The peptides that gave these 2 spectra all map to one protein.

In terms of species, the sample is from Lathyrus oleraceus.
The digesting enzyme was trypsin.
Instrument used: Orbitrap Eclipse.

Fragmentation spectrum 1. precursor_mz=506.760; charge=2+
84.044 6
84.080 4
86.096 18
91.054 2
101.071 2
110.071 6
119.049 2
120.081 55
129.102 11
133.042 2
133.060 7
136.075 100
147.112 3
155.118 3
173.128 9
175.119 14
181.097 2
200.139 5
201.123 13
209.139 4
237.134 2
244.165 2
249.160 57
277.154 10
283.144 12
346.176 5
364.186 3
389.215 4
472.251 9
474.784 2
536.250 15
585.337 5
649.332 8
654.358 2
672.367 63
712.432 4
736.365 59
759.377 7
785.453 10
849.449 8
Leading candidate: YLSIM[Oxidation]VDR - 99%
Ions assigned:
136.075  Imm-Y
672.367  y6-CH4SO
736.365  y6
249.160  a2
86.096  Imm-L/I
536.250  y4
175.119  y1
201.123  LS internal
785.453  y7-CH4SO
277.154  b2
173.128  LS-CO internal
472.251  y4-CH4SO
849.449  y7
649.332  y5
585.337  y5-CH4SO
346.176  b3-H2O
389.215  y3
364.186  b3

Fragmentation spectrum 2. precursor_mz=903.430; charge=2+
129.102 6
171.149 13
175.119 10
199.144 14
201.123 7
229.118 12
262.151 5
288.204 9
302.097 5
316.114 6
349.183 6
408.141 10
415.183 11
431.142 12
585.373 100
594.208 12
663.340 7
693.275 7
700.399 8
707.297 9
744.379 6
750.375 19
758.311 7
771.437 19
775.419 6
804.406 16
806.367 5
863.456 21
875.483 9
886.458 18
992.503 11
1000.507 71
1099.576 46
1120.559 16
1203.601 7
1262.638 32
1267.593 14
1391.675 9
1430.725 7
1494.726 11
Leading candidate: IDADEYVNDADPSILR - 99%
Ions assigned:
585.373  y5
1000.507  y9
1099.576  y10
1262.638  y11
771.437  y7
886.458  y8
431.142  DADE internal
229.118  b2
415.183  b4
175.119  y1
408.141  DEY internal
288.204  y2
1391.675  y12
707.297  b6
700.399  y6
201.123  a2
316.114  ADE internal
302.097  DAD internal

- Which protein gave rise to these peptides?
  Carotene epsilon-monooxygenase, chloroplastic (KIW84_062084, A0A9D5A5C6, Pisum sativum).

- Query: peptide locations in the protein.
  YLSIMVDR (178-185), IDADEYVNDADPSILR (340-355).

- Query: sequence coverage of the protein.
  24/418 residues (6%).